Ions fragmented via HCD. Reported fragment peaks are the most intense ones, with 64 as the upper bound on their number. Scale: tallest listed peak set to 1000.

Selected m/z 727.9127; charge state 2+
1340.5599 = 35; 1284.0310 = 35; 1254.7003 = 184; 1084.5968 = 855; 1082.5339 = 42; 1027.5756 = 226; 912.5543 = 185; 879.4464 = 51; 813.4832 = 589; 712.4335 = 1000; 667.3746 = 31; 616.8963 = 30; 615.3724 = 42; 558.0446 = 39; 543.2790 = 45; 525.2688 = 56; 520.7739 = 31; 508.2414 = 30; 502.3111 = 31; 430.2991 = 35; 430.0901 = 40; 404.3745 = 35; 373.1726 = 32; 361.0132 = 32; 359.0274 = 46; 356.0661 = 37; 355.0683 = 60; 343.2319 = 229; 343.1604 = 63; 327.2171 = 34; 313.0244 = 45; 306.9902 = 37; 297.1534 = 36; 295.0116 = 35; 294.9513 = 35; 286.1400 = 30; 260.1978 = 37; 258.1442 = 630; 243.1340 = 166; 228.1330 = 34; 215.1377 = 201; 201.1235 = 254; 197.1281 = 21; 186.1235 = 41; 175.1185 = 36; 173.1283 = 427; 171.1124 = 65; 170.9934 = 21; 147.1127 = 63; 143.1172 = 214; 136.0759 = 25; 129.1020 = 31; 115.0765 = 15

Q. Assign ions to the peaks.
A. 147.1127 (y1 +K), 260.1978 (y2 +L), 430.2991 (y4 +GL), 615.3724 (y6 +GQ), 712.4335 (y7 +P), 813.4832 (y8 +T), 912.5543 (y9 +V), 1027.5756 (y10 +D), 1084.5968 (y11 +G), 1254.7003 (y13 +GI), 201.1235 (b2 +SI), 258.1442 (b3 +G), 543.2790 (b6 +IGD), 1082.5339 (b12), 129.1020 (y1-H2O), 525.2688 (b6-H2O), 879.4464 (b10-H2O), 173.1283 (a2), 143.1172 (int(IG-CO)), 171.1124 (int(IG)), 228.1330 (int(GIG)), 286.1400 (int(IGD)), 343.1604 (int(GIGD)), 373.1726 (int(GDVT))

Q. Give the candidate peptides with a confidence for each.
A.
1) SIGIGDVTPGQGLLK	almost certain, 99%

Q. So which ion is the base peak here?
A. That peak, m/z 712.4335, is y7: the last 7 residues (PGQGLLK), charge 1+.